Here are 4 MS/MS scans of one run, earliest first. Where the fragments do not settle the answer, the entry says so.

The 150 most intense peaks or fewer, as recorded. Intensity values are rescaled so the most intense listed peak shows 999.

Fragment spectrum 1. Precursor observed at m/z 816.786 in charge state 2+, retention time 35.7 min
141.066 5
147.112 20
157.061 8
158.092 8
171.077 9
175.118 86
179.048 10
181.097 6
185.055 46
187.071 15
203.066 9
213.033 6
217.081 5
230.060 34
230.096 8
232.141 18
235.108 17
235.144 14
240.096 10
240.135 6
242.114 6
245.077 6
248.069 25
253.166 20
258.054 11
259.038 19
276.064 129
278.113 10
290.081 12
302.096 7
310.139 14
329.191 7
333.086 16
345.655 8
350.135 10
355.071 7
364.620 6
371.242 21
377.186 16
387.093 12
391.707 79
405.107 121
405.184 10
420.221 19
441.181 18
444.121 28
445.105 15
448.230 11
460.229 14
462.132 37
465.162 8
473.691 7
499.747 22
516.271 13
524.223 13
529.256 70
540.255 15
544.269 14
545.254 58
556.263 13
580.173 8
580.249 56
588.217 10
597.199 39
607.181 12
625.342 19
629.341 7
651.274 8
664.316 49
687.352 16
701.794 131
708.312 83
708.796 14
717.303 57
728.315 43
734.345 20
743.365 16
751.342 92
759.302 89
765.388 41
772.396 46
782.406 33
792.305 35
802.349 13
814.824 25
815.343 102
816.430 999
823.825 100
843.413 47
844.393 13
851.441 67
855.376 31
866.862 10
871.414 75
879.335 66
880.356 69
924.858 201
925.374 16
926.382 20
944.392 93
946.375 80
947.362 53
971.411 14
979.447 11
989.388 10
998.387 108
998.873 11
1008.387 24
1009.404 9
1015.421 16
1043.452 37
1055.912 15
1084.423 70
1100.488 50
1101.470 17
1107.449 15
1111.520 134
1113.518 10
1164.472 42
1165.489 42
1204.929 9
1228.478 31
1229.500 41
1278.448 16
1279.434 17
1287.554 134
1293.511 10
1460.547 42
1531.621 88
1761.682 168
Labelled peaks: {"147.112": "y1 +K", "310.139": "y2 +M[Dioxidation]", "441.181": "y3 +M", "588.217": "y4 +M[Oxidation]", "792.305": "y6 +GF", "879.335": "y7 +S", "1008.387": "y8 +E", "1228.478": "y10 +GY", "276.064": "b2 +C[Carbamidomethyl]D", "405.107": "b3 +E", "462.132": "b4 +G", "524.223": "y4-CH4SO", "815.343": "y7-CH4SO", "1107.449": "y9-CH4SO", "1164.472": "y10-CH4SO", "1293.511": "y11-CH4SO", "258.054": "b2-H2O", "387.093": "b3-H2O", "444.121": "b4-H2O", "607.181": "b5-H2O", "248.069": "a2"}
Ranking:
  C[Carbamidomethyl]DEGYESGFM[Oxidation]MM[Dioxidation]K 0.30
  C[Carbamidomethyl]DEGYESGFM[Oxidation]M[Dioxidation]MK 0.05
Positional isomers that this scan does not fully resolve.

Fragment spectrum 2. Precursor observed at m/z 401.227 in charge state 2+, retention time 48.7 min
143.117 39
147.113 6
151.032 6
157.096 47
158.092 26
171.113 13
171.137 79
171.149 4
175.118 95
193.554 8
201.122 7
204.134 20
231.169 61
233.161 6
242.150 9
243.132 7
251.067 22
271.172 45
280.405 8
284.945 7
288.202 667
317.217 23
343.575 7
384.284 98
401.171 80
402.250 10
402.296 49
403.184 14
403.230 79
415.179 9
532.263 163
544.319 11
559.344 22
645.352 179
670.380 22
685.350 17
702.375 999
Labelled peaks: none made
Ranking: no reliable match

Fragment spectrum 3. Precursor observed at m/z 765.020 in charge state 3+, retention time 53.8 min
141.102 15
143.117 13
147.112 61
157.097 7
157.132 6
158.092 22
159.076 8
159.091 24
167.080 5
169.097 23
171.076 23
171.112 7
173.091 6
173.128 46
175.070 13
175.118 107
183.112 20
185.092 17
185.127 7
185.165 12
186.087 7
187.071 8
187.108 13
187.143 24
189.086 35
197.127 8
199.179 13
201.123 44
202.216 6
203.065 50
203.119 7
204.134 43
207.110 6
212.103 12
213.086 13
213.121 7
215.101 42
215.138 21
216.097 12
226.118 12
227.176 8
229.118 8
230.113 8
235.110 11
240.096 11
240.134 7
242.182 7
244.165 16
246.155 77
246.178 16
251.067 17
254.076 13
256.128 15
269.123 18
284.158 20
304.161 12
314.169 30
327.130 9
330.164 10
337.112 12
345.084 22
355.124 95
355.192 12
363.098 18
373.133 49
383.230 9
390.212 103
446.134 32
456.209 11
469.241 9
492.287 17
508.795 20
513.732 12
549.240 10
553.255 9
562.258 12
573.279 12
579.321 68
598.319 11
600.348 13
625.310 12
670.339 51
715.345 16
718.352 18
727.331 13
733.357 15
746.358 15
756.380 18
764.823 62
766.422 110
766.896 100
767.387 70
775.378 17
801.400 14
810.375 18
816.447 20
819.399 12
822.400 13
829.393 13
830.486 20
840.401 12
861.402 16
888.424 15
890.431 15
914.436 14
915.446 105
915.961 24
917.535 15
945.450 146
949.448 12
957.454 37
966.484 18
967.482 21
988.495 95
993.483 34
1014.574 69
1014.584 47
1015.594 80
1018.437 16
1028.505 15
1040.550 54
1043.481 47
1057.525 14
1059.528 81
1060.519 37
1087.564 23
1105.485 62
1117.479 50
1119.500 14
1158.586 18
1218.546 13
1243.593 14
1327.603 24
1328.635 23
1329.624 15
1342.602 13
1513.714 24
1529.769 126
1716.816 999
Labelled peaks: {"147.112": "y1 +K", "204.134": "y2 +G", "390.212": "y3 +W", "600.348": "y5 +PL", "888.424": "y8 +GAC[Carbamidomethyl]", "1119.500": "y10 +AC[Carbamidomethyl]", "810.375": "y15++", "1716.816": "y16 +P", "915.446": "y17++ +L", "203.065": "b2 +DS", "363.098": "b3 +C[Carbamidomethyl]", "187.108": "y2-NH3", "957.454": "y18-NH3++", "345.084": "b3-H2O", "446.134": "b4-H2O", "175.070": "a2", "212.103": "int(ASA-H2O)", "230.113": "int(ASA)", "256.128": "int(PAS)", "383.230": "int(TLPA)", "456.209": "int(PASAE)", "598.319": "int(PASAEK[Methyl])", "159.091": "imm. W"}
Ranking:
  DSC[Carbamidomethyl]TLPASAEK[Methyl]AC[Carbamidomethyl]GAC[Carbamidomethyl]PLWGK 0.75
  DSC[Carbamidomethyl]TLPASAE[Methyl]KAC[Carbamidomethyl]GAC[Carbamidomethyl]PLWGK 0.10
Positional isomers that this scan does not fully resolve.
Organism: Homo sapiens

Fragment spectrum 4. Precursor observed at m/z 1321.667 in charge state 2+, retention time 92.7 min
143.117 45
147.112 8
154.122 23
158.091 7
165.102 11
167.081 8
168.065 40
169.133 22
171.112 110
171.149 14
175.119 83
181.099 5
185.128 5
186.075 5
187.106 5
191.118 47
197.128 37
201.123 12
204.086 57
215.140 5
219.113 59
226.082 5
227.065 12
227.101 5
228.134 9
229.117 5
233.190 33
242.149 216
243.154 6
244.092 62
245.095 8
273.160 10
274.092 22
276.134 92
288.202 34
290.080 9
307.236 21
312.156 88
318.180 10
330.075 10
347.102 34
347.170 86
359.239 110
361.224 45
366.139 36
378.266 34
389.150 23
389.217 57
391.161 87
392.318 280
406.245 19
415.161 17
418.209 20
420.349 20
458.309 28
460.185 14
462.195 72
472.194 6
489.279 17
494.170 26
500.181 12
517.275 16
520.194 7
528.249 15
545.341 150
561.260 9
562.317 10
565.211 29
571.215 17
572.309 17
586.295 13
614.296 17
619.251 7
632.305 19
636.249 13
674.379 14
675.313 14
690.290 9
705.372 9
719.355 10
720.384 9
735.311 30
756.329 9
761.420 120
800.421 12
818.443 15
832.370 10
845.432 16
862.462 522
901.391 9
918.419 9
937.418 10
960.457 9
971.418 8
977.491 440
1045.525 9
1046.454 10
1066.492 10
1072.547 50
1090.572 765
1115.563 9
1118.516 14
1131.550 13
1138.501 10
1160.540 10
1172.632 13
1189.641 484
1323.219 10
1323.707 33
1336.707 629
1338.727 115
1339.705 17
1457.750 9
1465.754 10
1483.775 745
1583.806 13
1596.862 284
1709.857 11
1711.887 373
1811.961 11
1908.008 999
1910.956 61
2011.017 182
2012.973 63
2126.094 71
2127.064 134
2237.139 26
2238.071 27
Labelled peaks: {"175.119": "y1 +R", "288.202": "y2 +L", "359.239": "y3 +A", "458.309": "y4 +V", "545.341": "y5 +S", "674.379": "y6 +E", "761.420": "y7 +S", "862.462": "y8 +T", "977.491": "y9 +D", "1090.572": "y10 +L", "1189.641": "y11 +V", "1336.707": "y12 +F", "1483.775": "y13 +F", "1596.862": "y14 +L", "1711.887": "y15 +D", "1908.008": "y17 +PV", "2011.017": "y18 +C", "171.112": "b2 +AV", "242.149": "b3 +A", "389.217": "b4 +F", "517.275": "b5 +Q", "632.305": "b6 +D", "735.311": "b7 +C", "832.370": "b8 +P", "1046.454": "b10 +VD", "158.091": "y1-NH3", "845.432": "y8-NH3", "960.457": "y9-NH3", "1465.754": "y13-H2O", "614.296": "b6-H2O", "143.117": "a2", "361.224": "a4", "489.279": "a5", "169.133": "int(PV-CO)", "185.128": "int(AL)", "187.106": "int(SV)", "191.118": "int(AF-CO)", "197.128": "int(PV)", "201.123": "int(DL-CO)", "219.113": "int(AF)", "229.117": "int(DL)", "244.092": "int(QD)", "276.134": "int(FQ)", "312.156": "int(PVD)", "318.180": "int(VAF)", "347.102": "int(QDC)", "347.170": "int(AFQ)", "391.161": "int(FQD)", "415.161": "int(DCPV)", "462.195": "int(AFQD)", "494.170": "int(FQDC)", "572.309": "int(PVDLF)", "243.154": "b3 M+1", "245.095": "int(QD) M+1"}
Ranking:
  AVAFQDCPVDLFFVLDTSESVALR 0.99
Organism: Homo sapiens | Residues the ladder does not order: A1-V2

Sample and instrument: Source organism: Homo sapiens. FFPE kidney sections; glomeruli laser-microdissected, heat-extracted in Tris/zwittergent, reduced (TCEP), alkylated, trypsin/LysC digested; nanoLC C18 80-min gradient, DDA on Orbitrap Exploris 480 or Q Exactive HF. Experimental condition: material: laser-microdissected glomeruli (FFPE kidney biopsy); clinical group: dense deposit disease. The proteins underwent trypsin digestion.